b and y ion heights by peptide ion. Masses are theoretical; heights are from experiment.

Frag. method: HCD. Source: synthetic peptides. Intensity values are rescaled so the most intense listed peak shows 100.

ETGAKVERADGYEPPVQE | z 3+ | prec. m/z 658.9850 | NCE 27
148.06 : 16 <y1>
276.12 : 25 <y2>
472.24 : 2 <y4>
529.27 : 2 <b10++>
569.29 : 11 <y5>
586.32 : 1 <b6>
630.80 : 3 <y11++>
639.31 : 6 <b12++>
695.32 : 8 <y12++>
703.83 : 100 <b13++>
752.36 : 54 <b14++>
800.88 : 15 <b15++>
850.42 : 54 <b16++>
914.45 : 10 <b17++>
1057.53 : 2 <b10>
1389.63 : 1 <y12>
1406.65 : 8 <b13>

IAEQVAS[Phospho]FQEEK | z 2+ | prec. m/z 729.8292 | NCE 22
147.11 : 18 <y1>
185.13 : 34 <b2>
276.16 : 21 <y2>
314.17 : 22 <b3>
405.20 : 28 <y3>
442.23 : 41 <b4>
533.26 : 19 <y4>
541.30 : 63 <b5>
573.25 : 14 <y9++>
612.34 : 26 <b6>
637.77 : 51 <y10++>
673.29 : 22 <y11++>
680.33 : 51 <y5>
847.32 : 59 <y6>
918.36 : 100 <y7>
1017.43 : 65 <y8>
1054.46 : 12 <b9>
1145.49 : 8 <y9>
1183.50 : 11 <b10>
1274.53 : 18 <y10>
1312.55 : 9 <b11>
1345.57 : 6 <y11>

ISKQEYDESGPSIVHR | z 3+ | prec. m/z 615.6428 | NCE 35
156.59 : 5 <y2++>
175.12 : 57 <y1>
201.12 : 12 <b2>
206.13 : 3 <y3++>
262.67 : 3 <y4++>
306.18 : 4 <y5++>
312.18 : 48 <y2>
329.22 : 4 <b3>
354.71 : 69 <y6++>
383.22 : 29 <y7++>
411.25 : 86 <y3>
426.74 : 10 <y8++>
432.71 : 6 <b7++>
457.28 : 12 <b4>
491.26 : 2 <y9++>
497.23 : 1 <b8++>
524.33 : 48 <y4>
548.77 : 2 <y10++>
586.32 : 9 <b5>
611.36 : 100 <y5>
630.30 : 2 <y11++>
708.42 : 91 <y6>
749.38 : 7 <b6>
758.85 : 2 <y13++>
765.44 : 66 <y7>
822.90 : 4 <y14++>
852.47 : 51 <y8>
864.41 : 10 <b7>
866.42 : 10 <y15++>
981.51 : 16 <y9>
993.45 : 3 <b8>
1080.48 : 2 <b9>
1096.54 : 14 <y10>
1137.51 : 2 <b10>
1259.60 : 8 <y11>
1321.59 : 2 <b12>
1388.64 : 5 <y12>
1516.70 : 2 <y13>

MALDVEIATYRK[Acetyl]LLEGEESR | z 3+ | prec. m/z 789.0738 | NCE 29
175.12 : 2 <y1>
203.08 : 46 <b2>
262.15 : 9 <y2>
316.17 : 11 <b3>
391.19 : 3 <y3>
431.20 : 18 <b4>
530.26 : 5 <b5>
577.26 : 13 <y5>
629.84 : 1 <y10++>
659.31 : 5 <b6>
706.30 : 9 <y6>
711.37 : 8 <y11++>
717.38 : 1 <b12++>
761.90 : 21 <y12++>
772.39 : 2 <b7>
797.42 : 52 <y13++>
819.38 : 8 <y7>
853.96 : 49 <y14++>
918.48 : 100 <y15++>
968.01 : 55 <y16++>
1025.53 : 99 <y17++>
1082.07 : 75 <y18++>
1102.57 : 3 <y9>
1117.59 : 31 <y19++>

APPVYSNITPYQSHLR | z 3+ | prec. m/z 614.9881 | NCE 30
169.10 : 33 <b2>
175.12 : 6 <y1>
266.15 : 8 <b3>
288.20 : 3 <y2>
365.22 : 5 <b4>
425.26 : 3 <y3>
450.74 : 39 <y7++>
501.26 : 11 <y8++>
512.29 : 9 <y4>
528.28 : 3 <b5>
614.83 : 9 <y10++>
615.31 : 46 <b6>
640.35 : 12 <y5>
729.36 : 17 <b7>
739.87 : 10 <y12++>
803.42 : 10 <y6>
837.93 : 40 <y14++>
842.44 : 9 <b8>
886.46 : 4 <y15++>
900.47 : 100 <y7>
1001.52 : 33 <y8>
1114.60 : 5 <y9>
1228.64 : 4 <y10>
1315.68 : 6 <y11>

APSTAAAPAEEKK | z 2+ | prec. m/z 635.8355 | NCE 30
147.11 : 18 <y1>
169.10 : 36 <b2>
256.13 : 16 <b3>
275.21 : 20 <y2>
357.18 : 25 <b4>
404.25 : 12 <y3>
428.21 : 23 <b5>
457.75 : 11 <y9++>
499.25 : 28 <b6>
508.27 : 9 <y10++>
551.79 : 16 <y11++>
570.29 : 15 <b7>
600.32 : 78 <y12++>
701.38 : 100 <y6>
772.42 : 55 <y7>
843.46 : 85 <y8>
914.49 : 54 <y9>
1015.54 : 35 <y10>
1102.57 : 65 <y11>

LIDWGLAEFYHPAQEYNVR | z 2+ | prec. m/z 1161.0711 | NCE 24
175.12 : 10 <y1>
227.18 : 4 <b2>
551.29 : 13 <y4>
585.30 : 12 <b5>
680.34 : 7 <y5>
698.39 : 5 <b6>
769.42 : 10 <b7>
808.39 : 11 <y6>
879.43 : 5 <y7>
897.43 : 5 <y15++>
898.47 : 12 <b8>
976.48 : 100 <y8>
990.47 : 54 <y16++>
1045.54 : 9 <b9>
1047.99 : 17 <y17++>
1113.54 : 45 <y9>
1208.60 : 14 <b10>
1276.61 : 23 <y10>
1345.66 : 38 <b11>
1423.68 : 16 <y11>
1513.75 : 5 <b13>
1552.72 : 9 <y12>
1623.76 : 14 <y13>
1641.81 : 5 <b14>
1793.86 : 6 <y15>

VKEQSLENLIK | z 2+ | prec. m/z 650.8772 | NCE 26
147.11 : 19 <y1>
228.17 : 36 <b2>
260.20 : 10 <y2>
357.21 : 15 <b3>
373.28 : 2 <y3>
464.74 : 3 <b8++>
485.27 : 5 <b4>
487.32 : 10 <y4>
521.28 : 6 <b9++>
537.30 : 1 <y9++>
572.30 : 2 <b5>
577.82 : 1 <b10++>
601.34 : 74 <y10++>
616.37 : 8 <y5>
685.39 : 4 <b6>
729.45 : 9 <y6>
814.43 : 5 <b7>
816.48 : 26 <y7>
928.47 : 7 <b8>
944.54 : 27 <y8>
1041.56 : 17 <b9>
1073.58 : 100 <y9>
1154.64 : 13 <b10>
1201.68 : 1 <y10>

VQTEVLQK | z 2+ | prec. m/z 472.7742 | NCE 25
147.11 : 4 <y1>
228.13 : 42 <b2>
275.17 : 5 <y2>
329.18 : 3 <b3>
388.26 : 7 <y3>
423.24 : 10 <y7++>
458.22 : 1 <b4>
487.32 : 5 <y4>
616.37 : 9 <y5>
717.41 : 100 <y6>
845.47 : 8 <y7>

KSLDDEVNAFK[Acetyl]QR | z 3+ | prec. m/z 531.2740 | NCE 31
175.12 : 11 <y1>
216.13 : 1 <b2>
237.15 : 4 <y3++>
303.18 : 29 <y2>
310.68 : 14 <y4++>
329.22 : 2 <b3>
344.66 : 1 <b6++>
346.20 : 5 <y5++>
403.22 : 3 <y6++>
444.25 : 10 <b4>
451.22 : 4 <b8++>
473.28 : 100 <y3>
486.74 : 5 <b9++>
559.27 : 19 <b5>
620.35 : 98 <y4>
688.31 : 87 <b6>
691.39 : 55 <y5>
787.38 : 40 <b7>
805.43 : 69 <y6>
901.43 : 23 <b8>
904.50 : 3 <y7>
972.46 : 14 <b9>
1119.53 : 7 <b10>

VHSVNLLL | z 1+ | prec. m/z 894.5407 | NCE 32
237.13 : 100 <b2>
324.17 : 74 <b3>
423.24 : 10 <b4>
537.28 : 45 <b5>
650.36 : 64 <b6>
763.45 : 24 <b7>
795.47 : 7 <y7>

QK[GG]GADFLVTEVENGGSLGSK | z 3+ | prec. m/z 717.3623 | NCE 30
147.11 : 13 <y1>
234.14 : 10 <y2>
291.17 : 28 <y3>
371.20 : 5 <b2>
381.18 : 7 <b6++>
404.25 : 14 <y4>
428.23 : 2 <b3>
437.72 : 25 <b7++>
474.24 : 3 <y10++>
487.26 : 13 <b8++>
491.28 : 11 <y5>
499.26 : 3 <b4>
537.78 : 9 <b9++>
538.76 : 3 <y11++>
548.30 : 13 <y6>
589.29 : 7 <y12++>
602.30 : 6 <b10++>
605.33 : 47 <y7>
614.29 : 4 <b5>
719.37 : 70 <y8>
761.36 : 43 <b6>
830.40 : 20 <b15++>
848.41 : 100 <y9>
874.44 : 88 <b7>
930.46 : 11 <b17++>
947.48 : 76 <y10>
973.51 : 26 <b8>
1074.56 : 4 <b9>
1076.52 : 32 <y11>
1177.57 : 49 <y12>
1203.60 : 8 <b10>
1276.64 : 7 <y13>